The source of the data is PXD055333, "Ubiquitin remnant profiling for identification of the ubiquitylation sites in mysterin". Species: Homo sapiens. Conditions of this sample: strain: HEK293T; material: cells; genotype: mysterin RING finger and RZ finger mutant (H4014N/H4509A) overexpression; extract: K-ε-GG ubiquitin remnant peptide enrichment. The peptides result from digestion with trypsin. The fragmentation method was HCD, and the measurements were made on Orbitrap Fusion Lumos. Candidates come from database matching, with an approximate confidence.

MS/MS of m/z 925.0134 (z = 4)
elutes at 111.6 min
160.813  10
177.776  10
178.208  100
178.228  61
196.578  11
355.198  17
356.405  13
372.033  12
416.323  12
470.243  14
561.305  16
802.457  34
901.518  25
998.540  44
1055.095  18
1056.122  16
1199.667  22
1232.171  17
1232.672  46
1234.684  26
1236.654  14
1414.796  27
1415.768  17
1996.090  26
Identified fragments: 561.31 y4 | 802.46 y6 | 901.52 y7 | 1199.67 y10 | 1414.80 y12 | 1996.09 y17 | 998.54 y17++ | 1055.10 y18++ | 1232.17 y22++ | 1234.68 b13 | 355.20 int(PASV) | 1232.67 y22++ 13C
Possible sequences: {"GSGLLGSQPQPVIPASVIPEELISQAQVVLQGK[GG]SR": "toss-up, 60%"}
Precursor neutral mass: 3696.024 Da